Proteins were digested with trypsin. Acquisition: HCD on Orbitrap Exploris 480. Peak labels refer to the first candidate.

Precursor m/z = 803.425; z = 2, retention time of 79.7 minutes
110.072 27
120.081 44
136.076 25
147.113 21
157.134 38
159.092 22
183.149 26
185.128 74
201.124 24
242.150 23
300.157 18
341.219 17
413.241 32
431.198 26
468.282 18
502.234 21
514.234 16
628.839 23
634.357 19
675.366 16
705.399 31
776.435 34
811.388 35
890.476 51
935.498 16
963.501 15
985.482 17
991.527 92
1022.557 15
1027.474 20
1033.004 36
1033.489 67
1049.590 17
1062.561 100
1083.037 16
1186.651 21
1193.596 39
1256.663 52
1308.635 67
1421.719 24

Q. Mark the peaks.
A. {"y11": 1062.561, "y10": 991.527, "b2": 185.128, "y13": 1308.635, "y9": 890.476, "y12": 1193.596, "a2": 157.134, "y8": 776.435, "b4": 413.241, "y7": 705.399, "int(ALDM)": 431.198, "int(SL)": 201.124, "y14": 1421.719, "y1": 147.113, "y6": 634.357, "int(ALD)": 300.157}

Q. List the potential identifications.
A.
  LALDMATNAACASLLK (confidence 99%)

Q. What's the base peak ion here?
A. The peak at m/z 1062.561 is the ion y11, which here means the last 11 residues (ATNAACASLLK), charge 1+.